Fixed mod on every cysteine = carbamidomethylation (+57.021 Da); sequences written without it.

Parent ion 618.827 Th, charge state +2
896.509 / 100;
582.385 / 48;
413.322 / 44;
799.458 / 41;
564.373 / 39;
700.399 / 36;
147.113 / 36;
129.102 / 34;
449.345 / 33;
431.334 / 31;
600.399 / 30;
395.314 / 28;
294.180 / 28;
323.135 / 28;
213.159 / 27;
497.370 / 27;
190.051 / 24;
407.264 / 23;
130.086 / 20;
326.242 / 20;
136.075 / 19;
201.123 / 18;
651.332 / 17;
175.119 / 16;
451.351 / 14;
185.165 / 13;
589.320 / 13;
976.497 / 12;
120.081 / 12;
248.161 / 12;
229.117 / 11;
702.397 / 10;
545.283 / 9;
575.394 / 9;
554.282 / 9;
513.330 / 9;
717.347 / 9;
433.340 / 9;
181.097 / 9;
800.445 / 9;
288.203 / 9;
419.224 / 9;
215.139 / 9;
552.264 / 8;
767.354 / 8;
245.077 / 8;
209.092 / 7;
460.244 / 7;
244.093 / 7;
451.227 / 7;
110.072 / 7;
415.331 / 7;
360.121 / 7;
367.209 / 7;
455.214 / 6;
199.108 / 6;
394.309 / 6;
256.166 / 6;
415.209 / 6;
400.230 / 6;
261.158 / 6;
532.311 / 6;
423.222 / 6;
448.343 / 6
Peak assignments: {"y1": 147.113, "y5": 589.320, "y6": 702.397, "y7": 799.458, "y7²⁺": 400.230, "y8": 896.509, "y1-H2O": 129.102, "y1-NH3": 130.086, "b2-H2O": 209.092, "b3-H2O": 323.135, "a2": 199.108, "internal-PPID": 423.222, "internal-PIDE": 455.214, "internal-PPIDE": 552.264, "internal-PIDEV": 554.282, "internal-PPIDEV": 651.332}
Plausible peptides:
1) EPNPPIDEVVK (confidence 99%)
Mods: none
Molecular formula: C55H89N13O19
Intensity explained: 32%
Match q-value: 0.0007
Protein: Importin subunit alpha (409543, A0A7M7TEY1)
Position in protein: 104-114
Organism: Apis mellifera
Residues whose order the peaks leave open: E1-N3, D7-V10

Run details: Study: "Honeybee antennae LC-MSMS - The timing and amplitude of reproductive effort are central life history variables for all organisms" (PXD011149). Species: Apis mellifera. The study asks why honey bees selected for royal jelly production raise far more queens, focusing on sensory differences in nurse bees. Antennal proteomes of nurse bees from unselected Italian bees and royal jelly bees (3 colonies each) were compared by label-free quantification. The proteins had been digested by trypsin. Tandem mass spectra were obtained on Q Exactive.